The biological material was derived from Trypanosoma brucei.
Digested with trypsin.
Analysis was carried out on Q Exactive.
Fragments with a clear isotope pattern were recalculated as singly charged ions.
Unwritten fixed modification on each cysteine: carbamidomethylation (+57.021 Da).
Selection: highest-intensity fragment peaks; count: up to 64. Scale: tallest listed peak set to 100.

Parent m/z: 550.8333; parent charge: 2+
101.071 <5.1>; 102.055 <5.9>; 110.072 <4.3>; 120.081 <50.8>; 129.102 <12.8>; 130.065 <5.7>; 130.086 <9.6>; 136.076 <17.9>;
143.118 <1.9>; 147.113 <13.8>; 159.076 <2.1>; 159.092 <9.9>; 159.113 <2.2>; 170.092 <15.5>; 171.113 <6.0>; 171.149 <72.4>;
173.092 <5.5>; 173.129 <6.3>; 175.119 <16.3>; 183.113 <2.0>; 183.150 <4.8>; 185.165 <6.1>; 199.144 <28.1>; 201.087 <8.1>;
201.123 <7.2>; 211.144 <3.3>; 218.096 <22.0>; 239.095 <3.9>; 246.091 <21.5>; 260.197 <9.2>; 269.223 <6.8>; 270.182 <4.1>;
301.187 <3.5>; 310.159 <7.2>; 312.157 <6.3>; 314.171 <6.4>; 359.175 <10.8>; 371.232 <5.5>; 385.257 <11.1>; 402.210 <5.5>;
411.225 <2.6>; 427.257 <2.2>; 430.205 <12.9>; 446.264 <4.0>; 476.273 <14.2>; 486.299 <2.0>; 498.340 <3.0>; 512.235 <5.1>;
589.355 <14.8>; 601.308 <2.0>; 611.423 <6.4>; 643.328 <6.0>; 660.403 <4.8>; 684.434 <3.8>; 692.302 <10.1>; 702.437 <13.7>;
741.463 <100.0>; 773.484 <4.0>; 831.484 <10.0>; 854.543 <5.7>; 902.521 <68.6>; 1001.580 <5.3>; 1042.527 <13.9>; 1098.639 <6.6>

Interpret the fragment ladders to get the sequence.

The precursor appears at m/z 550.8333 with charge 2+; its neutral mass is 1099.652 Da.

y series read C-terminus first; origin at water plus a proton (19.018):
y1 147.113: +128.095 = K
y2 260.197: +113.084 = L/I
y4 476.273: +216.076 = a gap that fits D + T, or E + S (order open)
y5 589.355: +113.082 = L/I
y6 702.437: +113.082 = L/I
y7 831.484: +129.047 = E
y8 902.521: +71.037 = A
y9 1001.580: +99.059 = V
Whole peptide (MH+) minus the last y ion: 99.08 = V

b-ion series, N-terminus onward, starting at 1.007 (a proton):
b2 199.144: +198.137 = perhaps V + V
b3 270.182: +71.038 = A

The steps fix VVAELL[216.076 Da]LK, where a mass stands for residues that they leave open. Leu and Ile weigh the same, so both are written L.

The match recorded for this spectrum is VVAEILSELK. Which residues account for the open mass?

- SE: calculated 216.075, observed 216.076
The peptide's calculated mass is 1099.649 Da.

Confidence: high
Peak assignments:
| m/z | ion |
|---|---|
| 102.055 | immonium E |
| 129.102 | y1-H2O+ |
| 130.086 | y1-NH3+ |
| 147.113 | y1+ |
| 171.149 | a2+ |
| 199.144 | b2+ |
| 260.197 | y2+ |
| 270.182 | b3+ |
| 314.171 | internal AEI |
| 371.232 | y3-H2O+ |
| 427.257 | internal AEIL |
| 476.273 | y4+ |
| 589.355 | y5+ |
| 684.434 | y6-H2O+ |
| 702.437 | y6+ |
| 831.484 | y7+ |
| 902.521 | y8+ |
| 1001.580 | y9+ |